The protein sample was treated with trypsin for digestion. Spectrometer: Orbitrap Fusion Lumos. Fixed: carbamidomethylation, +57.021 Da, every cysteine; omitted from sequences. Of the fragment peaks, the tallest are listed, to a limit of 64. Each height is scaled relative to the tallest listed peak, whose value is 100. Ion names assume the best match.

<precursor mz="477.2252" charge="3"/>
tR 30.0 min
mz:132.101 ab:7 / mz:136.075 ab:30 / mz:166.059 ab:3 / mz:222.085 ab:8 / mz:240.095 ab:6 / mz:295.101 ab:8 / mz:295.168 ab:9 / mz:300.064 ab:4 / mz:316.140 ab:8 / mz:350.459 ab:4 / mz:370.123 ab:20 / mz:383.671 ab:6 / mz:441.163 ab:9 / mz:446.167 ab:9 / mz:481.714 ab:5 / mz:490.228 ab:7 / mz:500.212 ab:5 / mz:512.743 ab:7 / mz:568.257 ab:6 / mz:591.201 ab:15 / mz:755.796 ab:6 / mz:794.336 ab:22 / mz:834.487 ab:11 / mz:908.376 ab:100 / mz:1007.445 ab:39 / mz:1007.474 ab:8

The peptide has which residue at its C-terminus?
L/I = leucine or isoleucine.

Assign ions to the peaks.
132.101 (y1+ +L), 295.168 (y2+ +Y), 316.140 (b6++), 794.336 (b7+ +Y), 908.376 (b8+ +N), 1007.445 (b9+ +V), 568.257 (b10++ +Q), 136.075 (imm(Y))

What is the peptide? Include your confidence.
HAGHNNYNVQYL, probability 99%

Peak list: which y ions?
y1 and y2.

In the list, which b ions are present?
b6, b7, b8, b9 and b10.

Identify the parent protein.
Filamin-A (cher, Q9VEN1), residues 2172 to 2183 (not unique: other genes encoding it, 2).